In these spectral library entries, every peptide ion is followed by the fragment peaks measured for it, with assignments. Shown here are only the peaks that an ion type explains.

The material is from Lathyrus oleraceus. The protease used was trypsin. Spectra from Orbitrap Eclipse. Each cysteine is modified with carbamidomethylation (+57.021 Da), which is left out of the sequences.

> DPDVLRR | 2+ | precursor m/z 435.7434
picco 86.096: 3 <Imm-L/I>
picco 112.087: 2 <Imm-R-NH3>
picco 175.119: 14 <y1>
picco 185.092: 4 <a2>
picco 213.087: 5 <b2>
picco 272.190: 33 <y4++>
picco 312.156: 2 <internal PDV>
picco 314.194: 2 <y2-NH3>
picco 321.190: 3 <y5-NH3++>
picco 328.114: 3 <b3>
picco 329.704: 4 <y5++>
picco 369.224: 1 <y6-H2O++>
picco 369.717: 7 <y6-NH3++>
picco 378.230: 100 <y6++>
picco 427.279: 4 <y3-NH3>
picco 444.304: 2 <y3>
picco 526.346: 4 <y4-NH3>
picco 543.372: 2 <y4>
picco 581.340: 3 <internal PDVLR>
picco 641.372: 7 <y5-NH3>
picco 658.398: 2 <y5>
Confidence: 0.98

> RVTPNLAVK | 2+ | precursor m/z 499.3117
picco 84.080: 23 <Imm-K-NH3>
picco 86.096: 29 <Imm-L/I>
picco 129.102: 38 <y1-H2O>
picco 130.086: 32 <y1-NH3>
picco 143.117: 7 <internal AV-CO>
picco 147.112: 55 <y1>
picco 171.112: 5 <internal AV>
picco 212.102: 4 <internal PN>
picco 228.171: 6 <y2-H2O>
picco 229.154: 2 <y2-NH3>
picco 246.181: 29 <y2>
picco 284.664: 5 <b5++>
picco 317.218: 8 <y3>
picco 332.694: 3 <b6-NH3++>
picco 341.206: 25 <b6++>
picco 357.225: 16 <b3>
picco 376.725: 11 <b7++>
picco 490.799: 9 <p-NH3++>
picco 551.293: 4 <b5-NH3>
picco 568.321: 77 <b5>
picco 641.398: 4 <y6>
picco 653.410: 16 <a6>
picco 664.376: 3 <b6-NH3>
picco 681.405: 47 <b6>
picco 724.447: 29 <a7>
picco 735.418: 7 <b7-NH3>
picco 742.442: 2 <y7>
picco 752.442: 100 <b7>
picco 823.516: 41 <a8>
picco 834.492: 2 <b8-NH3>
picco 851.510: 36 <b8>
Confidence: 0.99

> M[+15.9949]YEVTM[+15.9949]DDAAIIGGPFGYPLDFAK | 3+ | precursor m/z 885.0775
picco 120.081: 10 <Imm-F>
picco 129.102: 4 <y1-H2O>
picco 147.113: 8 <y1>
picco 217.133: 14 <internal PF-CO>
picco 218.149: 8 <y2>
picco 245.127: 6 <internal PF>
picco 302.149: 6 <internal GPF>
picco 311.105: 11 <b2>
picco 326.171: 10 <internal PLD>
picco 365.219: 7 <y3>
picco 440.148: 11 <b3>
picco 480.242: 6 <y4>
picco 539.217: 6 <b4>
picco 577.797: 21 <y10++>
picco 640.262: 6 <b5>
picco 690.383: 100 <y6>
picco 853.445: 22 <y7>
picco 910.469: 39 <y8>
picco 1017.350: 12 <b8>
picco 1057.532: 18 <y9>
picco 1088.389: 23 <b9>
picco 1141.429: 13 <b10-H2O>
picco 1154.588: 42 <y10>
picco 1159.429: 53 <b10>
picco 1211.606: 32 <y11>
picco 1268.634: 63 <y12>
picco 1272.521: 13 <b11>
picco 1381.718: 24 <y13>
Confidence: 0.99

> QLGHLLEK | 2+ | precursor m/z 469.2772
picco 84.044: 33 <Imm-E-H2O>
picco 84.081: 63 <Imm-K-NH3>
picco 86.096: 38 <Imm-L/I>
picco 101.071: 9 <a1>
picco 102.055: 9 <Imm-E>
picco 110.071: 15 <Imm-H>
picco 129.102: 77 <y1-H2O>
picco 130.086: 56 <y1-NH3>
picco 147.113: 70 <y1>
picco 214.155: 33 <a2>
picco 224.139: 12 <b2-H2O>
picco 225.124: 9 <b2-NH3>
picco 258.145: 39 <y2-H2O>
picco 266.156: 10 <b5-H2O++>
picco 276.155: 26 <y2>
picco 308.172: 34 <internal LGH>
picco 320.195: 14 <y5++>
picco 348.706: 19 <y6++>
picco 387.218: 12 <b7-H2O++>
picco 389.240: 29 <y3>
picco 418.220: 31 <b4-H2O>
picco 419.204: 65 <b4-NH3>
picco 421.256: 15 <internal LGHL>
picco 460.272: 100 <p-H2O++>
picco 460.765: 91 <p-NH3++>
picco 502.324: 29 <y4>
picco 531.305: 30 <b5-H2O>
picco 532.288: 51 <b5-NH3>
picco 639.384: 7 <y5>
picco 644.389: 19 <b6-H2O>
picco 645.372: 33 <b6-NH3>
picco 696.405: 63 <y6>
picco 773.429: 12 <b7-H2O>
picco 774.414: 22 <b7-NH3>
picco 809.489: 9 <y7>
Confidence: 0.99

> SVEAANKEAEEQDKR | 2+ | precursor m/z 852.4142
picco 159.112: 41 <a2>
picco 175.119: 28 <y1>
picco 187.107: 18 <b2>
picco 201.086: 4 <internal EA>
picco 243.145: 7 <internal NK>
picco 303.214: 100 <y2>
picco 316.150: 24 <b3>
picco 369.176: 5 <b4-H2O>
picco 386.168: 3 <internal EAAN>
picco 387.187: 21 <b4>
picco 418.242: 3 <y3>
picco 430.229: 4 <a5>
picco 440.213: 8 <b5-H2O>
picco 458.224: 11 <b5>
picco 546.300: 13 <y4>
picco 555.246: 5 <b6-NH3>
picco 566.783: 3 <y9++>
picco 572.268: 6 <b6>
picco 623.806: 5 <y10++>
picco 659.323: 5 <y11++>
picco 675.344: 14 <y5>
picco 683.335: 3 <b7-NH3>
picco 686.334: 4 <y12-NH3++>
picco 686.832: 6 <y12-NH3++ M+1>
picco 694.844: 13 <y12++>
picco 750.856: 14 <y13-NH3++>
picco 759.363: 10 <y13++>
picco 804.384: 12 <y6>
picco 811.391: 3 <b8-H2O>
picco 812.383: 5 <b8-NH3>
picco 829.404: 10 <b8>
picco 875.421: 33 <y7>
picco 876.424: 34 <y7 M+1>
picco 900.437: 4 <b9>
picco 901.438: 5 <b9 M+1>
picco 986.449: 5 <y8-H2O>
picco 1004.463: 46 <y8>
picco 1005.466: 53 <y8 M+1>
picco 1029.486: 3 <b10>
picco 1132.559: 19 <y9>
picco 1229.576: 4 <y10-NH3>
picco 1246.600: 16 <y10>
picco 1317.640: 9 <y11>
picco 1384.591: 3 <b13-NH3>
picco 1388.668: 3 <y12>
picco 1401.609: 9 <b13>
Confidence: 0.99